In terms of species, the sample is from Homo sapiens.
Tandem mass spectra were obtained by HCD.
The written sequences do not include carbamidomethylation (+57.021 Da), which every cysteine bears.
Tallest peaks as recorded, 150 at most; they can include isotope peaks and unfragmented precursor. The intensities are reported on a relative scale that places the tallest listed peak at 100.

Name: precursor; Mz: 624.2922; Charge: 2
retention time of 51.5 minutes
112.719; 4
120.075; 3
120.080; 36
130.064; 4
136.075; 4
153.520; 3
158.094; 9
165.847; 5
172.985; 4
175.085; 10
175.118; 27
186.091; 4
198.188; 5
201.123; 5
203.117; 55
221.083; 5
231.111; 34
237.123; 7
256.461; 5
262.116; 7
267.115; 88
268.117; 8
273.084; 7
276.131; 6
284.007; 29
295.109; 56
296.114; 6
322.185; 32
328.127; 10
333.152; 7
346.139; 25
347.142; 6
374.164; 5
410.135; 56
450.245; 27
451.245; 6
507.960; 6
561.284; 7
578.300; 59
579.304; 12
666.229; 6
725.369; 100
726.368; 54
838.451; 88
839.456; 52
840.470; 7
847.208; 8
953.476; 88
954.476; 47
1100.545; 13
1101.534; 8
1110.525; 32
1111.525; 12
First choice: M[Oxidation]FDLFQQFR
Assignment confidence: 0.99
Not ruled out: none found
PTMs: oxidation on M1
Mass error: -8.5 ppm
Ions assigned: 175.118 y1 +R, 322.185 y2 +F, 450.245 y3 +Q, 578.300 y4 +Q, 725.369 y5 +F, 838.451 y6 +L, 953.476 y7 +D, 1100.545 y8 +F, 295.109 b2 +M[Oxidation]F, 410.135 b3 +D, 231.111 b2-CH4SO, 346.139 b3-CH4SO, 267.115 a2, 276.131 int FQ, 120.080 F immonium, 268.117 a2 isotope, 296.114 b2 isotope, 347.142 b3-CH4SO isotope, 451.245 y3 isotope, 579.304 y4 isotope, 726.368 y5 isotope, 839.456 y6 isotope, 954.476 y7 isotope